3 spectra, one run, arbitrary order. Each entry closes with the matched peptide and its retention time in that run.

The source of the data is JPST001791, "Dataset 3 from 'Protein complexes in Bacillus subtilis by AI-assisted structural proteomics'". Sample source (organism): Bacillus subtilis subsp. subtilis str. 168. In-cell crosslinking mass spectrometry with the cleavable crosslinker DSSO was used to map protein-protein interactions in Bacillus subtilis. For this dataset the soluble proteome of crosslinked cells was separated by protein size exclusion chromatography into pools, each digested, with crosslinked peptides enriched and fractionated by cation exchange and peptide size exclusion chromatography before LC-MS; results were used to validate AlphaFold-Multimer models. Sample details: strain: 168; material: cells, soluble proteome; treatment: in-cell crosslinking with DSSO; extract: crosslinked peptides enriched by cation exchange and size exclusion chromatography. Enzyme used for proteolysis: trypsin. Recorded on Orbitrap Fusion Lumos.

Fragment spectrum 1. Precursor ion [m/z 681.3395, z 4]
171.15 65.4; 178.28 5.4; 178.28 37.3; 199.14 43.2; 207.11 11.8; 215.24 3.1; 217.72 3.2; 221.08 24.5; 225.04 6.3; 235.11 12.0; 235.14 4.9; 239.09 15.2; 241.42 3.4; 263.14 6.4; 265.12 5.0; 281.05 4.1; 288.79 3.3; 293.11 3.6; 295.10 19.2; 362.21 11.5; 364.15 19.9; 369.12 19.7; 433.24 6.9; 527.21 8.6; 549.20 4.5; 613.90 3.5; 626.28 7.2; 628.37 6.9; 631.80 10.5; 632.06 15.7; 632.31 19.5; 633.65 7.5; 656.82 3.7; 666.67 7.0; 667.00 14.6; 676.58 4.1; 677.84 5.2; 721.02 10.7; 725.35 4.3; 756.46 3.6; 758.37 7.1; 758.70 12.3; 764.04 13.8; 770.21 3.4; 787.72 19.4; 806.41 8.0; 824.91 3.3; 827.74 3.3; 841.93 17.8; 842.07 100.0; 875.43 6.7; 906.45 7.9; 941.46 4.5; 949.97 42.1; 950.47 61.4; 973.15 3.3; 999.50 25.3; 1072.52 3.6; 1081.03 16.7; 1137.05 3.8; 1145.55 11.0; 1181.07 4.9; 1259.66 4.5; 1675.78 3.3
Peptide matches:
1. VVYAEYVSEATNHPNYEKPIEAAK [99%]
Interpreted peaks: a2 = 171.15, b2 = 199.14, internal-YA-CO = 207.11, internal-YA = 235.11, internal-VY-CO = 235.14, internal-VY = 263.14, internal-EY-CO = 265.12, internal-EY = 293.11, b3 = 362.21, internal-YAE = 364.15, b4 = 433.24, internal-YAEY = 527.21, y6 = 628.37, y22(4+) = 631.80, y22(4+)+i = 632.06, internal-PNYEK = 632.31, y17(3+) = 633.65, y18(3+) = 666.67, y18(3+)+i = 667.00, y19(3+) = 721.02, b6 = 725.35, y7 = 756.46, y20(3+) = 764.04, y21(3+) = 787.72, y14(2+) = 806.41, y15(2+) = 841.93, y22(3+) = 842.07, y16(2+) = 906.45, y17-NH3(2+) = 941.46, y17(2+) = 949.97, y17(2+)+i = 950.47, y18(2+) = 999.50, y19-NH3(2+) = 1072.52, y19(2+) = 1081.03, y20(2+) = 1145.55, y21(2+) = 1181.07, y11 = 1259.66
Elution time: 39.9 minutes

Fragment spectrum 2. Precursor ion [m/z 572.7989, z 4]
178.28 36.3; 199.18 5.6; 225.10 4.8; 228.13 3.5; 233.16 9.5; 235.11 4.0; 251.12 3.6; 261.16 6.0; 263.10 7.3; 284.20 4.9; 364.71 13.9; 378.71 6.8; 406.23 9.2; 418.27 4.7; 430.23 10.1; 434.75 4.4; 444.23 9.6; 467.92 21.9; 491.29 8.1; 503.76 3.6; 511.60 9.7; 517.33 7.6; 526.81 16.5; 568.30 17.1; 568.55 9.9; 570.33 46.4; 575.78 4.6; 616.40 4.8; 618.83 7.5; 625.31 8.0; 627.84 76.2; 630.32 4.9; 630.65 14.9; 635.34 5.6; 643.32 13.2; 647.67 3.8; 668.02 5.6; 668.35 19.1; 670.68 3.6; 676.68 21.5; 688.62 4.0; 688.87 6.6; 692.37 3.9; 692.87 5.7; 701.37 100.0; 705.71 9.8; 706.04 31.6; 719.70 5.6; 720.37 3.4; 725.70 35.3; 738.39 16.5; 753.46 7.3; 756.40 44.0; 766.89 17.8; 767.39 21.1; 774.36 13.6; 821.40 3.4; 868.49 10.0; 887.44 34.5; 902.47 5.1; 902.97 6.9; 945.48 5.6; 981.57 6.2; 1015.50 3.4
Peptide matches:
1. IFSHGTLMFDSAIDHVVSALK [99%]
Interpreted peaks: internal-SH = 225.10, a2 = 233.16, internal-FS = 235.11, b2 = 261.16, internal-FD = 263.10, b7(2+) = 378.71, y4 = 418.27, y8(2+) = 434.75, b8(2+) = 444.23, y13(3+) = 467.92, y9(2+) = 491.29, y14(3+) = 511.60, y5 = 517.33, y10(2+) = 526.81, precursor-H2O(4+) = 568.30, precursor-NH3(4+) = 568.55, y11(2+) = 570.33, y6 = 616.40, y12-H2O(2+) = 618.83, b6-H2O = 625.31, y12(2+) = 627.84, b6 = 643.32, y18(3+) = 647.67, y19(3+) = 676.68, y13-H2O(2+) = 692.37, y13-H2O(2+)+i = 692.87, y13(2+) = 701.37, y20(3+) = 725.70, b7-H2O = 738.39, y7 = 753.46, b7 = 756.40, y14(2+) = 766.89, y14(2+)+i = 767.39, y8 = 868.49, b8 = 887.44, y17(2+) = 902.47, y17(2+)+i = 902.97, y9 = 981.57
Elution time: 73.9 minutes

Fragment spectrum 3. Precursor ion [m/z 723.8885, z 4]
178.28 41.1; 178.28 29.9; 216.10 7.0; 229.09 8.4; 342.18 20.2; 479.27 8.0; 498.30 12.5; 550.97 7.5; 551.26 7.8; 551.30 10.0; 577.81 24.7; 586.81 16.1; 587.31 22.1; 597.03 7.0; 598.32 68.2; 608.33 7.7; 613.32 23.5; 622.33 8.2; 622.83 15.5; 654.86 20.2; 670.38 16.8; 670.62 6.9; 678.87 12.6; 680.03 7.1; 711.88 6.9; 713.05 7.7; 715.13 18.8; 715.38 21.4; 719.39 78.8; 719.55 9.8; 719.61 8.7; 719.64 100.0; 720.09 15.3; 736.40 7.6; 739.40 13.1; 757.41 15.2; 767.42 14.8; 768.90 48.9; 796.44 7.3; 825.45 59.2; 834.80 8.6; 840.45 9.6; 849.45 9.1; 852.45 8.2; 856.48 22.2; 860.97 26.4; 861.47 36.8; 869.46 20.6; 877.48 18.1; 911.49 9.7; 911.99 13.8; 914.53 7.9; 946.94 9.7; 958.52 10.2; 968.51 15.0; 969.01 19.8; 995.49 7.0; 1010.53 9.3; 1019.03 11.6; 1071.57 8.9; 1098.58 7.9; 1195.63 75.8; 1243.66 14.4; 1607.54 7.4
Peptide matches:
1. KAELDISVTNTAINNLPSDADIVITHK [99%]
Interpreted peaks: internal-TN = 216.10, internal-NN = 229.09, internal-INN = 342.18, b9(2+) = 479.27, y4 = 498.30, b11-H2O(2+) = 577.81, b11(2+) = 586.81, b11(2+)+i = 587.31, y11(2+) = 598.32, b12-H2O(2+) = 613.32, b12(2+) = 622.33, y12(2+) = 654.86, b6 = 670.38, b13(2+) = 678.87, y13(2+) = 711.88, precursor-H2O(4+) = 719.39, precursor-NH3(4+) = 719.64, b7-H2O = 739.40, b7 = 757.41, y14(2+) = 768.90, y15(2+) = 825.45, b16-H2O(2+) = 840.45, b16(2+) = 849.45, y16-NH3(2+) = 852.45, b8 = 856.48, y16(2+) = 860.97, y16(2+)+i = 861.47, y17(2+) = 911.49, y17(2+)+i = 911.99, y18(2+) = 968.51, y18(2+)+i = 969.01, y19-NH3(2+) = 1010.53, y19(2+) = 1019.03, b10 = 1071.57, y10 = 1098.58, y11 = 1195.63, b12 = 1243.66
Elution time: 62.9 minutes